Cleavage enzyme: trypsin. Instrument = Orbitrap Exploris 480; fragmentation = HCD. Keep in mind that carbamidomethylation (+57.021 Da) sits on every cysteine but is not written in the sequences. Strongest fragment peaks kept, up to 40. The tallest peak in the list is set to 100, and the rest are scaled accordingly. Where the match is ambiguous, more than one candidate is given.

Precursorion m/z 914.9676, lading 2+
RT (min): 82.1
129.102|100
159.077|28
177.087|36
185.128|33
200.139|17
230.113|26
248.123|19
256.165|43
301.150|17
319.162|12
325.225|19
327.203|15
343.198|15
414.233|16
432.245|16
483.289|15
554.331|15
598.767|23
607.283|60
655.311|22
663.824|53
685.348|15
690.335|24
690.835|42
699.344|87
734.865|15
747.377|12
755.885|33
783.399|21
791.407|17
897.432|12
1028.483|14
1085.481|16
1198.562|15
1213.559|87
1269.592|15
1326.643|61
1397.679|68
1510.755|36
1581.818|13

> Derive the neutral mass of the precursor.
The m/z less the proton mass (1.00728), all multiplied by 2, is 1827.921 Da.

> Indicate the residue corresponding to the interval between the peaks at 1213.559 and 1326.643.
The gap equals 113.084 and corresponds to leucine or isoleucine (L/I), which has a residue mass of 113.084.

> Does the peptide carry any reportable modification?
No, nothing to report.

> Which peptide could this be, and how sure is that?
KPVSAANDMNGGAIALAASA
How sure: 99%

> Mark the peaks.
m/z 699.344: b15^2+
m/z 1213.559: b13
m/z 1397.679: b15
m/z 1326.643: b14
m/z 607.283: b13^2+
m/z 663.824: b14^2+
m/z 256.165: internal AIA
m/z 690.835: b15-NH3^2+
m/z 1510.755: b16
m/z 177.087: y2
m/z 185.128: internal AI
m/z 755.885: b16^2+
m/z 159.077: y2-H2O
m/z 230.113: y3-H2O
m/z 690.335: b15-H2O^2+
m/z 598.767: b13-NH3^2+
m/z 655.311: b14-NH3^2+
m/z 783.399: b8
m/z 325.225: b3
m/z 248.123: y3
m/z 301.150: y4-H2O
m/z 791.407: b17^2+
m/z 432.245: y5
m/z 414.233: y5-H2O
m/z 554.331: b6
m/z 327.203: internal ALAA
m/z 483.289: b5
m/z 343.198: internal LAAS
m/z 1028.483: b10
m/z 319.162: y4
m/z 747.377: b16-NH3^2+

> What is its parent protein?
Acetyl-coenzyme A carboxylase carboxyl transferase subunit beta (accD, Q1MND4, Rhizobium johnstonii), residues 282 to 301; it is shared, with other genes numbering 1.